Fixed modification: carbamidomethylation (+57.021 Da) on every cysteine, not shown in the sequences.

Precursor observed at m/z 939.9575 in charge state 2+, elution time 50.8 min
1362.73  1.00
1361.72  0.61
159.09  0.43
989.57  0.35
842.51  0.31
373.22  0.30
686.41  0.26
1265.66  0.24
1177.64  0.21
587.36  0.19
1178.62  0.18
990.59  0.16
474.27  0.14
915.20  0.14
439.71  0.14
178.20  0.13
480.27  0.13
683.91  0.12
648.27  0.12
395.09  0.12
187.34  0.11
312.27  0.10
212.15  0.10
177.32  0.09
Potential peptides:
1) WSEDPSGMFGVVLTPTR 99%
PTMs: none | Formula: C84H127N21O26S | Theoretical neutral mass: 1877.8982 Da | Precursor error: +1.2 ppm | From protein: ATP-dependent RNA helicase DBP8 (DBP8, P38719) | Taxon: Saccharomyces cerevisiae | Neutral mass: 1877.900 Da | Order not fixed by the main ion series: W1-D4, P5-S6, G7-M8, G10-V11, P15-R17
Peaks accounted for:
1362.73  1.00 <y13 isotope>
1361.72  0.61 <y13>
159.09  0.43 <immonium W>
989.57  0.35 <y9>
842.51  0.31 <y8>
373.22  0.30 <y3>
686.41  0.26 <y6>
1265.66  0.24 <unknown>
1177.64  0.21 <y11>
587.36  0.19 <y5>
1178.62  0.18 <unknown>
990.59  0.16 <unknown>
474.27  0.14 <y4>
915.20  0.14 <unknown>
439.71  0.14 <unknown>
178.20  0.13 <unknown>
480.27  0.13 <unknown>
683.91  0.12 <unknown>
648.27  0.12 <unknown>
395.09  0.12 <unknown>
187.34  0.11 <unknown>
312.27  0.10 <unknown>
212.15  0.10 <unknown>
177.32  0.09 <unknown>

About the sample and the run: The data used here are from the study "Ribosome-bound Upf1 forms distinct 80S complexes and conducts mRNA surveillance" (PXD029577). Organism: Saccharomyces cerevisiae. Conditions of this sample: method: Orbitrap Fusion Lumos, C-terminal FLAG tag dataset. Enzyme used for proteolysis: trypsin.